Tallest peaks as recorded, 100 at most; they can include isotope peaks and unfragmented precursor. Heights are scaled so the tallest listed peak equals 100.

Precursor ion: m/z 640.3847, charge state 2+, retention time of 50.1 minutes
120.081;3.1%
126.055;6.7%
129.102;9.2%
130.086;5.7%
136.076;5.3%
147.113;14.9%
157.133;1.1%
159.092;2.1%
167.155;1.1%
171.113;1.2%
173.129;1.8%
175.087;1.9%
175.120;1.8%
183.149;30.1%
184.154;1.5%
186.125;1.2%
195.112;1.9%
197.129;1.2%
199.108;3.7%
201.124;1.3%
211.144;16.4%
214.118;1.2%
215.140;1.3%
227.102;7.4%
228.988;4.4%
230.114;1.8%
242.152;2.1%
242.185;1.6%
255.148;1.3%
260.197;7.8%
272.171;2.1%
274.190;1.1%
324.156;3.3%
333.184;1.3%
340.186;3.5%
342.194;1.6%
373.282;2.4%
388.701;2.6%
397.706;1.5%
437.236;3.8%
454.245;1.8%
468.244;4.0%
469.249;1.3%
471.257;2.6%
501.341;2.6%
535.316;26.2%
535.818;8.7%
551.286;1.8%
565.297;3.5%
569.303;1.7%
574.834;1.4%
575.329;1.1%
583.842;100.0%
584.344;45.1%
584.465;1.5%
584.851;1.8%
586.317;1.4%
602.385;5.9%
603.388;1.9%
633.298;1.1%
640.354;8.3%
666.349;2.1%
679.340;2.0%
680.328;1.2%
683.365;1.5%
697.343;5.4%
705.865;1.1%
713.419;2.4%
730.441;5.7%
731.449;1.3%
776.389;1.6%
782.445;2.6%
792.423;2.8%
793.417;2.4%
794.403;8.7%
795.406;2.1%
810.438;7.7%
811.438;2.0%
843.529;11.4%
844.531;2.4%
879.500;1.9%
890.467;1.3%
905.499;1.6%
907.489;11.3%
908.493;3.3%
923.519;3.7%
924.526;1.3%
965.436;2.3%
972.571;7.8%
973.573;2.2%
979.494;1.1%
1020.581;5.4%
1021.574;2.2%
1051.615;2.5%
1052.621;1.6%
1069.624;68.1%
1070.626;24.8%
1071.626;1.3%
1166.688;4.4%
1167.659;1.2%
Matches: {"IPPELQTQLLK": "99%"}
Mods: none
Chemical formula: C59H102N14O17
Bond coverage: 10 of 10
Precursor neutral mass: 1278.755 Da
What each peak is: 583.842 [y10 2+], 1069.624 [y9], 584.344 [y10 2+ isotope], 183.149 [a2], 535.316 [y9 2+], 1070.626 [y9 isotope], 211.144 [b2], 147.113 [y1], 843.529 [y7], 907.489 [b8], 129.102 [y1-H2O], 535.818 [y9 2+ isotope], 260.197 [y2], 972.571 [y8], 227.102 [int PE], 602.385 [y5], 130.086 [y1-NH3], 730.441 [y6], 1020.581 [b9], 1166.688 [y10], 468.244 [int PELQ], 437.236 [b4], 199.108 [int PE-CO], 340.186 [int PEL], 565.297 [int PPELQ], 324.156 [int PPE], 908.493 [b8 isotope], 471.257 [int LQTQ], 501.341 [y4], 1051.615 [y9-H2O], 844.531 [y7 isotope], 373.282 [y3], 713.419 [y6-NH3], 973.573 [y8 isotope], 242.152 [int LQ], 666.349 [int PPELQT], 603.388 [y5 isotope], 195.112 [int PP], 230.114 [int QT], 1052.621 [y9-H2O isotope], 242.185 [y2-H2O], 184.154 [a2 isotope], 574.834 [y10-H2O 2+], 1071.626 [y9 2nd isotope], 731.449 [y6 isotope], 890.467 [b8-NH3], 469.249 [int PELQ isotope], 575.329 [y10-NH3 2+]

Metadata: Protein digestion was performed with trypsin. Tandem mass spectra were obtained on Orbitrap Exploris 480 by means of HCD fragmentation.